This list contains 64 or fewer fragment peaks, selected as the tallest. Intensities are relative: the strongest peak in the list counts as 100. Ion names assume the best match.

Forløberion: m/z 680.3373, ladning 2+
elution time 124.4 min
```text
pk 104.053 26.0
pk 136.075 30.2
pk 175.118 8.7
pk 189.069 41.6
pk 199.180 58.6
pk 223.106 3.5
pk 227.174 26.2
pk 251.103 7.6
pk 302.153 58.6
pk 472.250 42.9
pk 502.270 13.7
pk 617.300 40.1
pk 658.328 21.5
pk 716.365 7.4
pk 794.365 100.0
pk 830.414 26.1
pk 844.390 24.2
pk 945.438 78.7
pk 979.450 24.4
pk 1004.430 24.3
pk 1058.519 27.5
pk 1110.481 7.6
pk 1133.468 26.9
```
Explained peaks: 175.118 = y1, 502.270 = y5, 617.300 = y6, 716.365 = y7, 830.414 = y8, 945.438 = y9, 1058.519 = y10, 189.069 = b2, 302.153 = b3, 199.180 = int LI-CO, 227.174 = int LI, 104.053 = imm. M
Potential peptides:
* MGLIDNVDQAAGR [0.99]
Error: -0.9 ppm | Share of listed intensity explained: 57% | Bond coverage: 8 of 12 | Source protein: Aconitate isomerase (prpF, Q88KF3) | Protein positions: 261-273 | Species: Pseudomonas putida | Measured neutral mass: 1358.660 Da

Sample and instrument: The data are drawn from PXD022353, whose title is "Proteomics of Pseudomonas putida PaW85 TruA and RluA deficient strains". Taxon: Pseudomonas putida KT2440. Recorded for this sample: strain: PaW85 (KT2440 isogenic); material: whole cells; genotype: wild type; medium: M9 glucose + casamino acids; time: mid-log phase. Protease: trypsin. Instrument: LTQ Orbitrap XL.